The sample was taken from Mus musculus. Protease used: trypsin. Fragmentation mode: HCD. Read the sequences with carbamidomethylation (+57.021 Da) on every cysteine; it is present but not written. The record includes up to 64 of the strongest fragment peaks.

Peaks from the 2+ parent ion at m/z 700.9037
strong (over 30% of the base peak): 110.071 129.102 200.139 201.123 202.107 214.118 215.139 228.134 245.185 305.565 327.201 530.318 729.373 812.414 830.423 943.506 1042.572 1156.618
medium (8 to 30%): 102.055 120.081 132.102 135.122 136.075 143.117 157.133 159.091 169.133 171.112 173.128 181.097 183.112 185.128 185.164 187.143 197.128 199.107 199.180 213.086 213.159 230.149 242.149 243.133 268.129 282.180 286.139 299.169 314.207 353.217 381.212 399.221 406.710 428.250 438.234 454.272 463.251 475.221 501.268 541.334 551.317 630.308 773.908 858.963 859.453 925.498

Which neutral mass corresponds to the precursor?
The expression (m/z − 1.00728) × 2 evaluates to 1399.793 Da.

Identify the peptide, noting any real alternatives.
TKGVDEVTIVNIL
How sure: 0.99

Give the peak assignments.
102.055 [immonium E]; 132.102 [y1]; 230.149 [b2]; 245.185 [y2]; 314.207 [internal-VTI]; 327.201 [internal-IVN]; 406.710 [b8-H2O++]; 428.250 [internal-TIVN]; 463.251 [b9-H2O++]; 501.268 [b5]; 630.308 [b6]; 729.373 [b7]; 812.414 [b8-H2O]; 830.423 [b8]; 925.498 [b9-H2O]; 943.506 [b9]; 1042.572 [b10]; 1156.618 [b11]

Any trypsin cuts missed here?
Yes: after K2 (1 in all).

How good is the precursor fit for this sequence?
We calculate m/z 700.9034, so the error is +0.4 ppm.